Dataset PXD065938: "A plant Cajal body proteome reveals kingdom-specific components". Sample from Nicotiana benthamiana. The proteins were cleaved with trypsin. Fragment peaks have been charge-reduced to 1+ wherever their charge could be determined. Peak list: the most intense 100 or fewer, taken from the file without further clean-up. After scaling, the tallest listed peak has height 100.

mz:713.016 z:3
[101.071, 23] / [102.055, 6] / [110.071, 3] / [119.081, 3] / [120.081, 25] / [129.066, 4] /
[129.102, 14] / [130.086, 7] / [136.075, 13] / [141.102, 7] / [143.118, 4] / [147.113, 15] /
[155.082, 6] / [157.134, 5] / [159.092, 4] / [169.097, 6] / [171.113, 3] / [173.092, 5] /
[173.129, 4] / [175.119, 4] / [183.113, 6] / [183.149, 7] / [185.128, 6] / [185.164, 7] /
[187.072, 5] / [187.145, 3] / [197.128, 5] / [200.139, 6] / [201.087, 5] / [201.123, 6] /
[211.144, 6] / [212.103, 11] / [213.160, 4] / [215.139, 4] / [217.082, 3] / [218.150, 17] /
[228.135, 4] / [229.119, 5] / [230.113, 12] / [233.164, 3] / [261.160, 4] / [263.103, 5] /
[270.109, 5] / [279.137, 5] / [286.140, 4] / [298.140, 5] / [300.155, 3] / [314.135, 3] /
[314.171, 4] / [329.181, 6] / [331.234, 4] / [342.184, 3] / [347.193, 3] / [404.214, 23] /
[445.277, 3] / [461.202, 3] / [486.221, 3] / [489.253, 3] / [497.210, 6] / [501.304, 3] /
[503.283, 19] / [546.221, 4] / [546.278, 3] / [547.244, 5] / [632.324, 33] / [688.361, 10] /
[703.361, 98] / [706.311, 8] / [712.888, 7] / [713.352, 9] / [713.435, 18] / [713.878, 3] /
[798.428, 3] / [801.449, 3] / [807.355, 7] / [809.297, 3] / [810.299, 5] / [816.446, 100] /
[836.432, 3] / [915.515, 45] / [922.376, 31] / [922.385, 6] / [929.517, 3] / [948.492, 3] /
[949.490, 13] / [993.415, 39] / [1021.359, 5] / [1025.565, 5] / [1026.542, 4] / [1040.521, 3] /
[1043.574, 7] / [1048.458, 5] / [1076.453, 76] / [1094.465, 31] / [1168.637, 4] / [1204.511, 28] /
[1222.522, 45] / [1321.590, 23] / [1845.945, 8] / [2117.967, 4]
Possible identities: {"LPMFGC[+57.0215]TDATQVLAEVGEAK": 0.95}
Molecular formula: C92H149N23O31S2
Calculated mass: 2136.0231 Da
Backbone bonds with an ion: 18 of 19
Protein: Ribulose bisphosphate carboxylase small subunit, chloroplastic (LOC107771723, Q84QE5)
Residues: 129-148
Precursor neutral mass: 2136.026 Da
Residues whose order the peaks leave open: L1-P2
Matched peaks: 101.071 [imm. Q], 102.055 [imm. E], 120.081 [imm. F], 129.102 [y1-H2O+], 130.086 [y1-NH3+], 147.113 [y1+], 155.082 [internal-AT-H2O], 157.134 [internal-LA-CO], 173.092 [internal-AT], 183.149 [a2+], 185.128 [internal-LA], 185.164 [internal-VL-CO], 187.072 [internal-DA], 200.139 [y2-H2O+], 201.087 [internal-AE], 201.123 [y2-NH3+], 211.144 [b2+], 212.103 [internal-TQ-H2O], 213.160 [internal-VL], 217.082 [internal-TD], 218.150 [y2+], 228.135 [internal-QV], 229.119 [internal-EV], 230.113 [internal-TQ], 286.140 [internal-EVG], 300.155 [internal-AEV], 314.171 [internal-LAE], 329.181 [y3-H2O+], 342.184 [b3+], 347.193 [y3+], 404.214 [y4+], 489.253 [b4+], 503.283 [y5+], 546.278 [b5+], 632.324 [y6+], 703.361 [y7+], 706.311 [b6+], 798.428 [y8-H2O+], 807.355 [b7+], 816.446 [y8+], 915.515 [y9+], 922.376 [b8+], 993.415 [b9+], 1025.565 [y10-H2O+], 1026.542 [y10-NH3+], 1043.574 [y10+], 1076.453 [b10-H2O+], 1094.465 [b10+], 1204.511 [b11-H2O+], 1222.522 [b11+], 1321.590 [b12+]